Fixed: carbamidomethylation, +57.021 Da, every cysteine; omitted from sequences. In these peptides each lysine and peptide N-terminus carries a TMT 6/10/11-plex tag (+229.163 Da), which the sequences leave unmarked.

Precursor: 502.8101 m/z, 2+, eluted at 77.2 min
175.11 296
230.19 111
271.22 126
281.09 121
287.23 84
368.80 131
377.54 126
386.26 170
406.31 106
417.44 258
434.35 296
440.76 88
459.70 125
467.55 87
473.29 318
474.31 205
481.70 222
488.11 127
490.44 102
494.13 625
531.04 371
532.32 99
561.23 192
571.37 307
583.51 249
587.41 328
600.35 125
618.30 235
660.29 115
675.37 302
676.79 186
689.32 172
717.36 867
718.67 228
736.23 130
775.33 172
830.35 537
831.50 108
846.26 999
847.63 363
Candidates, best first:
- GFPSVLR (confident)
Explained intensity: 44%
Bonds covered: 6 of 6
Identified fragments: y1+ 175.11 | y2-NH3+ 271.22 | b1+ 287.23 | a2+ 406.31 | b2+ 434.35 | precursor-H2O++ 494.13 | b3+ 531.04 | y5+ 571.37 | b4-H2O+ 600.35 | b4+ 618.30 | b5+ 717.36 | y6+ 718.67 | b6+ 830.35 | b6+ M+1 831.50

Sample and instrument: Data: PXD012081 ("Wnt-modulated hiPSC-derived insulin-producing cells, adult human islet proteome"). Species: Homo sapiens. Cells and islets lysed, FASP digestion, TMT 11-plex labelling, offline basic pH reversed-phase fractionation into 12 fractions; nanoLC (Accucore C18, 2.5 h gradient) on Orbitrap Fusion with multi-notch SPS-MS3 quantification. Proteolysis was carried out with trypsin. Run on Orbitrap Fusion, fragmented with CID. Fragments were measured at unit resolution, so match them within 0.5 m/z.